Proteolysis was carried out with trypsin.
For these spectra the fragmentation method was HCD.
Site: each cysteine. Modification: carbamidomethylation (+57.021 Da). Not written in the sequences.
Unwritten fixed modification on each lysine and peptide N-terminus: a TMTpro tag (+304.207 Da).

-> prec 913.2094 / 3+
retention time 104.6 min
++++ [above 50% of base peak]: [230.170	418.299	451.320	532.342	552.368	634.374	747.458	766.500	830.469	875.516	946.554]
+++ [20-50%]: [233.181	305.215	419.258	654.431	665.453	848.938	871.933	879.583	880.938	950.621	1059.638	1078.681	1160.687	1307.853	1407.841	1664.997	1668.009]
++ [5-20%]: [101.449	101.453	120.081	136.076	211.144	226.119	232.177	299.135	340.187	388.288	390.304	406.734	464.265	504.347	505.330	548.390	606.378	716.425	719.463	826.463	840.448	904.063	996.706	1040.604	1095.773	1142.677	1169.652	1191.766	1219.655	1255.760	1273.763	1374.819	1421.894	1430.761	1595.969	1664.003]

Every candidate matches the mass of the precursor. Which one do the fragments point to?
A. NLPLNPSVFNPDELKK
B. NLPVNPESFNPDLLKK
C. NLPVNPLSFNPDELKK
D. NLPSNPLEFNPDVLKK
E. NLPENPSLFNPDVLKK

Chosen: D (NLPSNPLEFNPDVLKK).

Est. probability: 0.99
Ions assigned: 120.08 is immonium F | 299.14 is internal PSN | 305.22 is cleaved tag | 340.19 is internal PLE | 419.26 is b1 | 451.32 is y1 | 504.35 is a2 | 532.34 is b2 | 548.39 is y4++ | 654.43 is y6++ | 716.43 is b4 | 830.47 is b5 | 996.71 is y3 | 1040.60 is b7 | 1095.77 is y4 | 1169.65 is b8 | 1307.85 is y6 | 1421.89 is y7 | 1430.76 is b10
Probable co-eluting peptide: LSEIQALTLTK (2+, m/z 913.07): 505.33 is b2 | 552.37 is y2 | 634.37 is b3 | 665.45 is y3 | 747.46 is b4 | 766.50 is y4 | 875.52 is b5 | 879.58 is y5 | 946.55 is b6 | 950.62 is y6 | 1059.64 is b7 | 1078.68 is y7 | 1160.69 is b8 | 1191.77 is y8 | 1273.76 is b9 | 1374.82 is b10 | 1407.84 is y10